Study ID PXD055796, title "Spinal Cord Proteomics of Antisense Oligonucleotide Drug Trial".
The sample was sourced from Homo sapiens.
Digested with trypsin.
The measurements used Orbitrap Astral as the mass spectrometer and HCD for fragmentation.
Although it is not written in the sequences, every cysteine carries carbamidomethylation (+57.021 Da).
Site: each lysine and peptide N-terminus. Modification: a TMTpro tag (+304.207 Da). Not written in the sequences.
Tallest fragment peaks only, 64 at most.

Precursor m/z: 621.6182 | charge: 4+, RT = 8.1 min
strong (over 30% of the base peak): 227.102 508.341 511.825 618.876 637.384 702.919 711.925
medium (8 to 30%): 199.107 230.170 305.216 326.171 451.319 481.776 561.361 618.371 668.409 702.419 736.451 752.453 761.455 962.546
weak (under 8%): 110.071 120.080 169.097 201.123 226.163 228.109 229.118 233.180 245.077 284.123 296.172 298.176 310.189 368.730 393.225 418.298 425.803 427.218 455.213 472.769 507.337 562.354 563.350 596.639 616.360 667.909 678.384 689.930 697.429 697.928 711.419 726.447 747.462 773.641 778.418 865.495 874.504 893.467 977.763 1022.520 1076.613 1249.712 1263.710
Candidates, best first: {"IKGDVDVSVPEVEGK": "99%"}
PTMs: only the fixed ones
Chemical formula: C92[13C]21H190N20[15N]6O34
Monoisotopic mass: 2482.4464 Da
Precursor error: -1.1 ppm
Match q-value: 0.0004
Species: Homo sapiens
Peak assignments: 199.107 -> internal PE-CO | 201.123 -> internal EV-CO | 226.163 -> y_1(2+) | 227.102 -> internal PE | 229.118 -> internal EV | 305.216 -> whole tag | 310.189 -> y_3-H2O(2+) | 326.171 -> internal VPE | 368.730 -> y_4(2+) | 418.298 -> b_1 | 425.803 -> b_2(2+) | 451.319 -> y_1 | 455.213 -> internal PEVE | 472.769 -> y_6-H2O(2+) | 481.776 -> y_6(2+) | 508.341 -> y_2 | 511.825 -> b_4(2+) | 561.361 -> b_5(2+) | 618.876 -> b_6(2+) | 637.384 -> y_3 | 668.409 -> b_7(2+) | 702.919 -> b_8-H2O(2+) | 711.925 -> b_8(2+) | 736.451 -> y_4 | 752.453 -> b_9-H2O(2+) | 761.455 -> b_9(2+) | 865.495 -> y_5 | 874.504 -> b_11(2+) | 962.546 -> y_6